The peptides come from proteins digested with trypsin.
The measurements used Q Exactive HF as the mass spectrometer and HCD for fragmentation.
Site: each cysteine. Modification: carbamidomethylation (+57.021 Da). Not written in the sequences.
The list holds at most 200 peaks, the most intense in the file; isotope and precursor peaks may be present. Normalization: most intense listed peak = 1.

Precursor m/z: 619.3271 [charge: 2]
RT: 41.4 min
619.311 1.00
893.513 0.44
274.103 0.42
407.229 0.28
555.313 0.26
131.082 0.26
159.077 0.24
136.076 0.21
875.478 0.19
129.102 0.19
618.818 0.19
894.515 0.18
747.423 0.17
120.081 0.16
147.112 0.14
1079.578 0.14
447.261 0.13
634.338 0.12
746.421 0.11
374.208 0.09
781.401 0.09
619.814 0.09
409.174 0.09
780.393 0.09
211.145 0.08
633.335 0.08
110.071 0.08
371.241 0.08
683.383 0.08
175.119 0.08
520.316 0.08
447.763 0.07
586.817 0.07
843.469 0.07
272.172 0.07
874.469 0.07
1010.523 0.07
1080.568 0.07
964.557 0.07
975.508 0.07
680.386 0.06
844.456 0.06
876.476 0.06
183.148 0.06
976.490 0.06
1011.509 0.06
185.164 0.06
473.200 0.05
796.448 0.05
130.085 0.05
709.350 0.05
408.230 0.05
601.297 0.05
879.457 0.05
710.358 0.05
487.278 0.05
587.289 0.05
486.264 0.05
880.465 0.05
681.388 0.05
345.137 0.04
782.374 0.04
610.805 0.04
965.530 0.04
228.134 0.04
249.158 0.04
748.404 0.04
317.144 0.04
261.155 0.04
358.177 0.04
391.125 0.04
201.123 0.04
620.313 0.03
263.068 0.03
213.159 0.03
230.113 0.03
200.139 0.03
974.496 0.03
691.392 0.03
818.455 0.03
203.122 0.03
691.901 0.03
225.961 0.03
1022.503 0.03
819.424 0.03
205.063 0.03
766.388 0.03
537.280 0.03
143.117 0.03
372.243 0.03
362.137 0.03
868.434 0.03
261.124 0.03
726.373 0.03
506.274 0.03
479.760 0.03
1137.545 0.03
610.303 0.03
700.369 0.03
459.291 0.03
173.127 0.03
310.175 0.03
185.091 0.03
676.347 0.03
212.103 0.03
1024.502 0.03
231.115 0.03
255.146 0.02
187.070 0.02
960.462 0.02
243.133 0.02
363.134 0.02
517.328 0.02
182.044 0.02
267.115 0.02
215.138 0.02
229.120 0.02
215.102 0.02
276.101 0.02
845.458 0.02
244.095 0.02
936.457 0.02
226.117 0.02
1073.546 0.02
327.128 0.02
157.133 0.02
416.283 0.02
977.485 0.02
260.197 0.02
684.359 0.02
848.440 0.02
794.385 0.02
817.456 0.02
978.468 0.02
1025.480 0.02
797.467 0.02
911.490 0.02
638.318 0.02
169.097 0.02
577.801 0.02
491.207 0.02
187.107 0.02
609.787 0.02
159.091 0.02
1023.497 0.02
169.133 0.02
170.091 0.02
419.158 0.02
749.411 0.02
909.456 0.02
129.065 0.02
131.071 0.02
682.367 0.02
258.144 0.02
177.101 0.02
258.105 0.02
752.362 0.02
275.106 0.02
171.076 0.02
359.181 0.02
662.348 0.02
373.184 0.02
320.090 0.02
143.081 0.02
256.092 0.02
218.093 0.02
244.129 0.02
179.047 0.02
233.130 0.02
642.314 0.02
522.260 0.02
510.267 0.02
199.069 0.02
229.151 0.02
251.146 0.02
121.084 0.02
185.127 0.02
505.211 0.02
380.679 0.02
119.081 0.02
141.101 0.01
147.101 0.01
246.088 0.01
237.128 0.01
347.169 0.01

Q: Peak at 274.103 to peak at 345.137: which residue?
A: For a gap of 71.034, the match is alanine (A), with residue mass 71.037.

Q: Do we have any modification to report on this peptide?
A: No, none to report.

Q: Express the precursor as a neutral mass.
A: The neutral mass is 1236.640 Da, from (m/z − 1.00728) × 2.

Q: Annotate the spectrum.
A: 129.102: y1-H2O, 130.085: y1-NH3, 131.082: a2, 136.076: immonium Y, 147.112: y1, 159.077: b2, 256.092: b3-H2O, 274.103: b3, 275.106: b3 isotope, 310.175: y2, 317.144: a4, 327.128: b4-H2O, 345.137: b4, 374.208: int PLY, 407.229: y3, 408.230: y3 isotope, 447.261: y7++, 447.763: y7++ isotope, 520.316: y4, 610.805: parent-NH3++, 683.383: y5, 796.448: y6, 893.513: y7, 894.515: y7 isotope, 964.557: y8, 1073.546: b10-H2O, 1079.578: y9

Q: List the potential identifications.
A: SADAPLYLPYK
How sure: 99%

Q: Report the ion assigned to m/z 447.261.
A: Peak at m/z 447.261, assigned y7++: the last 7 residues (PLYLPYK), charge 2+.

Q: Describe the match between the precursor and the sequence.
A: The deviation from the calculated m/z of 619.3268 is +0.5 ppm.

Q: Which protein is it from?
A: Putative ribosome-binding protein 1-like (SMAX5B_016845, A0A2U9CDR0), residues 354 to 364; the same sequence is also encoded elsewhere (other genes: 2).

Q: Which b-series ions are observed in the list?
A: b2, b3 and b4.